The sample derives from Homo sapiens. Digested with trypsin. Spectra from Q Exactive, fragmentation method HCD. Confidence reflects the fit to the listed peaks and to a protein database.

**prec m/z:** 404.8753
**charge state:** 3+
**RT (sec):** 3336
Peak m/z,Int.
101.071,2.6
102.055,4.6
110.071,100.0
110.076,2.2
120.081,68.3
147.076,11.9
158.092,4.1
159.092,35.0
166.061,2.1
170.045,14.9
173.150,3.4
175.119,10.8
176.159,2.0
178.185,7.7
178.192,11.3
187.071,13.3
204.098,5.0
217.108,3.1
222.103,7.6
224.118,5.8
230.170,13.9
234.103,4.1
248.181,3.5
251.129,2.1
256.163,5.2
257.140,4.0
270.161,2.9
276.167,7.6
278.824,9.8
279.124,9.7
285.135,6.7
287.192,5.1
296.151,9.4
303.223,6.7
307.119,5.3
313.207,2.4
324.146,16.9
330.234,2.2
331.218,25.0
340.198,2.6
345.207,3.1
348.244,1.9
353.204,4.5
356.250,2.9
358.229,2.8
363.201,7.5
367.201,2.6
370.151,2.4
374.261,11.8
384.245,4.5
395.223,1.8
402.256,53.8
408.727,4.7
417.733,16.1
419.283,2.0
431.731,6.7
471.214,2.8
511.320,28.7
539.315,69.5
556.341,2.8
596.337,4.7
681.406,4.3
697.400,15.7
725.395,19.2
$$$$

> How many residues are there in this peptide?
8 residues.

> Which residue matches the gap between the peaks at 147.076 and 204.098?
A difference of 57.022 is observed; it matches glycine (G), residue mass 57.021.

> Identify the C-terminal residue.
Q = glutamine.

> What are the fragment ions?
110.07 -> imm. H; 539.32 -> b3; 120.08 -> imm. F; 402.26 -> b2; 159.09 -> imm. W; 511.32 -> a3; 331.22 -> b1; 725.40 -> b4; 324.15 -> HW internal; 697.40 -> a4; 230.17 -> whole tag; 187.07 -> y2-NH3; 147.08 -> y1; 374.26 -> a2; 296.15 -> HW-CO internal; 363.20 -> b4++; 431.73 -> b5++; 285.14 -> HF internal; 303.22 -> a1; 204.10 -> y2; 384.25 -> b2-H2O; 257.14 -> HF-CO internal; 270.16 -> b3++; 471.21 -> WHF internal; 101.07 -> imm. Q

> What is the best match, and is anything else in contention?
(+229.16)-TAHWHFGQ
Assignment confidence: confident